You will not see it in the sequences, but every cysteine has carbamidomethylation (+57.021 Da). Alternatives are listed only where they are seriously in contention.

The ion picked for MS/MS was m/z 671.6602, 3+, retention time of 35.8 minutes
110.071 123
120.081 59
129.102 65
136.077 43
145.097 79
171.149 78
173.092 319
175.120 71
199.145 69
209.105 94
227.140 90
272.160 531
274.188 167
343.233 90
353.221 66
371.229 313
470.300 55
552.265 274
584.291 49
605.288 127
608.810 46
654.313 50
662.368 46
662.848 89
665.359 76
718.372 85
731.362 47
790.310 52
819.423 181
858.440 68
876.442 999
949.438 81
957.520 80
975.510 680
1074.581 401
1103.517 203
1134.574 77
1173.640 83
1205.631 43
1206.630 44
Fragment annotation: 175.120 = y1, 584.291 = y5, 731.362 = y6, 1103.517 = y10, 552.265 = y10^2+, 608.810 = y11^2+, 665.359 = y12^2+, 110.071 = H immonium, 120.081 = F immonium
Sequence: EPSGPSELIPSSTFSAHNR
Assignment confidence: good, 90%
Mods: none; Chemical formula: C86H133N25O31; Calculated mass: 2011.9599 Da; Precursor error: -0.6 ppm; Observed mass: 2011.959 Da; Order taken from the database: E1-E7, P10-T13, S15-N18

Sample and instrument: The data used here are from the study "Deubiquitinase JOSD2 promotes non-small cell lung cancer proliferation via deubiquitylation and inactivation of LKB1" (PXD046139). Source species: Homo sapiens. Recorded for this sample: material: cell lysate affinity pull-down. The digestion used trypsin. The instrument was Q Exactive Plus, and the fragmentation method was HCD.